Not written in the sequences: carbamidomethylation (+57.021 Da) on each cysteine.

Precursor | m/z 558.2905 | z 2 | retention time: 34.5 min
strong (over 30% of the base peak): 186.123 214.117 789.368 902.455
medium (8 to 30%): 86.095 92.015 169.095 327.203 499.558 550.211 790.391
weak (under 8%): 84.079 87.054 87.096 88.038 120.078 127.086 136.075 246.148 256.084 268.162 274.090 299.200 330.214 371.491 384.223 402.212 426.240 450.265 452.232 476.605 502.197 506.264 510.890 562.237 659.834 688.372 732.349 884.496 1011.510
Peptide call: NVLGGLDNEGK
Assignment confidence: weak
Peaks accounted for: a2 (186.123); y8 (789.368); b2 (214.117); y9 (902.455); immonium L/I (86.095); b3 (327.203); y7 (732.349); b4 (384.223); y5 (562.237); immonium K-17 (84.079); immonium D (88.038); a1 (87.054)

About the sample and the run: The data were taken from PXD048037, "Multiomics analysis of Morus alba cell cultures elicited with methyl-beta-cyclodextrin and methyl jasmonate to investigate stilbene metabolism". The specimen is from Morus alba. Recorded for this sample: material: suspension culture cells; extract: total protein, phenol extraction, tryptic digest. The proteins underwent trypsin digestion. Run on 6550 iFunnel Q-TOF LC/MS, fragmented with CID.